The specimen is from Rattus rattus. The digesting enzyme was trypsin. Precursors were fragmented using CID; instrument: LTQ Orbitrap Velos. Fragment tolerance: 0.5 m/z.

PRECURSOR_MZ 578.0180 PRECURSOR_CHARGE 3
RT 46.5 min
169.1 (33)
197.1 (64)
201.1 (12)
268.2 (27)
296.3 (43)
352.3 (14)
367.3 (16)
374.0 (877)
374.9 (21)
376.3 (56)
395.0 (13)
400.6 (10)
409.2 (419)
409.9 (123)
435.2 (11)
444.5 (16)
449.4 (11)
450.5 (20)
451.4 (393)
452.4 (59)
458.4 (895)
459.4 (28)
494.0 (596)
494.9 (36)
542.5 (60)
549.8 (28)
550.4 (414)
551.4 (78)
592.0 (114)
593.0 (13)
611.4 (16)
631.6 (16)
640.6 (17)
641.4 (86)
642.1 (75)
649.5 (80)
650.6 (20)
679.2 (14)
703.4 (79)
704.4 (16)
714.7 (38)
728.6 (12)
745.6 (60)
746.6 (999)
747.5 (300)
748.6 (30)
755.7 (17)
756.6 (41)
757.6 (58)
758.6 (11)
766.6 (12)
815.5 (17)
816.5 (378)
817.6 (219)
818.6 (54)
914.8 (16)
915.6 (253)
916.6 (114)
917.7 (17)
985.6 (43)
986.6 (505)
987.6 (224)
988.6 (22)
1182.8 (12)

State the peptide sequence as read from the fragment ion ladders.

Converting the precursor at m/z 578.0180 (3+) to neutral mass gives 1731.032 Da.

y ions read from the C-terminal end; the starting point is water plus a proton (19.018):
y1 451.4: +432.4 = K(+304.21)
y2 550.4: +99.0 = V
y3 649.5: +99.1 = V
y4 746.6: +97.1 = P
Step from the final y ion to the whole peptide (MH+): 985.4 = a gap of unknown composition

b ions, from the N-terminus, starting at a proton (1.007):
b1 376.3: +375.3 = A with the terminal +304.21
b ion 703.4: +327.1 = a gap of unknown composition
b ion 816.5: +113.1 = L/I
b ion 915.6: +99.1 = V
b ion 986.6: +71.0 = A

Combined: (itraq8)-A[gap 327.1]LVAPVVK(itraq8). These steps give only the mass of each gap. Read L as L or I.

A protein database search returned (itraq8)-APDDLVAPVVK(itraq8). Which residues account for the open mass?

Gap 327.1 -> PDD (327.107)
The whole peptide comes to 1731.039 Da, against 1731.032 measured.

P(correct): 0.99
Fragment matches:
451.4,y1
550.4,y2
649.5,y3
746.6,y4
374.0,y4++
376.3,b1
703.4,b4
816.5,b5
915.6,b6
458.4,b6++
986.6,b7
494.0,b7++
542.5,b8++
592.0,b9++
641.4,b10++
409.2,y5++ or b5++
452.4,y1 13C
551.4,y2 13C
650.6,y3 13C
704.4,b4 13C
747.5,y4 13C
987.6,b7 13C